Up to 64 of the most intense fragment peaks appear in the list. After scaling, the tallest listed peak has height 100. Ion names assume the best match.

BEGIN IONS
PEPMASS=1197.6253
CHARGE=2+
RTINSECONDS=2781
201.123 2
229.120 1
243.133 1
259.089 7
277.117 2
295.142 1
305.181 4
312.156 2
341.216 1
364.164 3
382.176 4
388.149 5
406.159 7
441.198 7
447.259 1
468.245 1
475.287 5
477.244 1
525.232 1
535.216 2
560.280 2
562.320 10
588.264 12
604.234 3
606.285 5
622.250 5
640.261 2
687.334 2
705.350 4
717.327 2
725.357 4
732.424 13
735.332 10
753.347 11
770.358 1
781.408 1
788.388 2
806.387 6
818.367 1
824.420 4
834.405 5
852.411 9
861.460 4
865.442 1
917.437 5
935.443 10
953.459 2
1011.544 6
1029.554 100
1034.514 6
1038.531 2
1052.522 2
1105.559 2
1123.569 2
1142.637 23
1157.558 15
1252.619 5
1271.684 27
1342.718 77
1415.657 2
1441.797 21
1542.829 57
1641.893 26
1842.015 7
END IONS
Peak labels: 201.123 (SL internal), 243.133 (EI internal), 259.089 (b2), 277.117 (EF internal), 295.142 (FF internal), 305.181 (y3), 364.164 (FFS-18 internal), 382.176 (FFS internal), 388.149 (b3-18), 406.159 (b3), 447.259 (FSLV internal), 468.245 (PAEGL internal), 475.287 (y5), 535.216 (b4-18), 562.320 (y6), 622.250 (b5-18), 640.261 (b5), 732.424 (y8), 735.332 (b6-18), 753.347 (b6), 824.420 (a7), 834.405 (b7-18), 852.411 (b7), 861.460 (y9), 935.443 (b8-18), 953.459 (b8), 1011.544 (y11-18), 1029.554 (y11), 1034.514 (b9-18), 1052.522 (b9), 1105.559 (b10-18), 1123.569 (b10), 1142.637 (y12), 1252.619 (b11), 1271.684 (y13), 1342.718 (y14), 1441.797 (y15), 1542.829 (y16), 1641.893 (y17), 1842.015 (y19)
Peptide: EEFFSLVTVAEIPAEGLSGLGTK, probability 0.99
PTMs: none
Theoretical neutral mass: 2393.2366 Da
Cleavages seen: 16 of 22
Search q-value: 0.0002
Precursor neutral mass: 2393.236 Da

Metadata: The sample originates from Arabidopsis thaliana. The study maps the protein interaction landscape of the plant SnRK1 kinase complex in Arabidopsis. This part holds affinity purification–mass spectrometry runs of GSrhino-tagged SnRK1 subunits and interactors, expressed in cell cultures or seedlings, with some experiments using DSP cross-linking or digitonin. Proteolytic enzyme: trypsin.